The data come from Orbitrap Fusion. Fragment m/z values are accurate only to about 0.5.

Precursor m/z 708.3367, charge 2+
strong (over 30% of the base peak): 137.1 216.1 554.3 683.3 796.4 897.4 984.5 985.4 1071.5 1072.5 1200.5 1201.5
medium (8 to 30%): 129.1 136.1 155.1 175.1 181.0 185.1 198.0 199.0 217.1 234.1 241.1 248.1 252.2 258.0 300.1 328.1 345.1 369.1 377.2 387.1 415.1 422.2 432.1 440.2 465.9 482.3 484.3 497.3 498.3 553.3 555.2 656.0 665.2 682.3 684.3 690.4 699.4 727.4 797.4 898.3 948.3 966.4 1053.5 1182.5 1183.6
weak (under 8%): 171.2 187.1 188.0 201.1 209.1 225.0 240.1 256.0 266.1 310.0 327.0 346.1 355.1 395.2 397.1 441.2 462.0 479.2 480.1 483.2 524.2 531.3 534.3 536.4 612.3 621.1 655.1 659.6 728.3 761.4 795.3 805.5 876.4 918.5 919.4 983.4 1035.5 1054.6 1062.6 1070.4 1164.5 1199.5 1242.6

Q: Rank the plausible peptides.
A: SQESSTLEGGPSAR(+10)
Est. probability: 99%
Alternative assignments: none

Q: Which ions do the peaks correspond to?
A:
y1 185.1
y2 256.0
y4 440.2
y5 497.3
y6 554.3
y7 683.3
y8 796.4
y9 897.4
y10 984.5
y11 1071.5
y12 1200.5
b2 216.1
b3 345.1
b4 432.1
b9 919.4
y4-18 422.2
y5-18 479.2
y5-17 480.1
y12-18 1182.5
b2-18 198.0
b2-17 199.0
b3-18 327.0
b3-17 328.1
b4-17 415.1
a2 188.0
a10 948.3
y7-18 or y13(2+) 665.2
p-18(2+) 699.4
y4 isotope 441.2
y5 isotope 498.3
y6 isotope 555.2
y7 isotope 684.3
y8 isotope 797.4
y9 isotope 898.3
y10 isotope 985.4
y11 isotope 1072.5
y12-18 isotope 1183.6
y12 isotope 1201.5